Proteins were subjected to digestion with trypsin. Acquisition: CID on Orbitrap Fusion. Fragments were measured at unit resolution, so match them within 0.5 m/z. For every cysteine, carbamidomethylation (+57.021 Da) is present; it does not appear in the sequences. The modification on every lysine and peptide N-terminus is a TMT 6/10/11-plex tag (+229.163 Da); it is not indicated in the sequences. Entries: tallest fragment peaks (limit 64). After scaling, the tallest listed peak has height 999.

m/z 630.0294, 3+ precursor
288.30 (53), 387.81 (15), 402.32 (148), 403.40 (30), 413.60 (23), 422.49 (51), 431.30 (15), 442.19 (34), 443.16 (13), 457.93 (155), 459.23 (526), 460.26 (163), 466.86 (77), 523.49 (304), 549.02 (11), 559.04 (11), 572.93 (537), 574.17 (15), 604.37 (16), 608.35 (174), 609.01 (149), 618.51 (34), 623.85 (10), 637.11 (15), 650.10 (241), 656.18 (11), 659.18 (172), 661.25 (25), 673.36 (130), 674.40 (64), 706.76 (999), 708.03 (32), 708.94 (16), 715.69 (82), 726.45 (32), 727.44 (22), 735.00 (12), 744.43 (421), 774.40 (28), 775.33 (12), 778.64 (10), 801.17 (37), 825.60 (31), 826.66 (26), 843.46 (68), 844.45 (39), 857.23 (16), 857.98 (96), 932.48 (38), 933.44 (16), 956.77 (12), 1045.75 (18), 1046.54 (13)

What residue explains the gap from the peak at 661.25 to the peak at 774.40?
Observed difference: 113.15. Matching residue: leucine or isoleucine (L/I). Residue mass: 113.08.

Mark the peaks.
288.30 = y2, 459.23 = y4, 673.36 = y6, 744.43 = y7, 422.49 = y8 2+, 661.25 = b5, 774.40 = b6, 932.48 = b8, 466.86 = b8 2+, 523.49 = b9 2+, 572.93 = b10 2+, 608.35 = b11 2+, 659.18 = b12 2+, 715.69 = b13 2+, 801.17 = b15 2+, 857.98 = b16 2+, 442.19 = y4-NH3, 726.45 = y7-H2O, 457.93 = b8-H2O 2+, 650.10 = b12-H2O 2+, 706.76 = b13-H2O 2+, 402.32 = y3 or b2, 443.16 = y4-NH3 M+1, 460.26 = y4 M+1, 674.40 = y6 M+1, 775.33 = b6 M+1, 933.44 = b8 M+1

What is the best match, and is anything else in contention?
ATDSGISALVATLGNLR - 99%

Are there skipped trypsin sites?
It has none.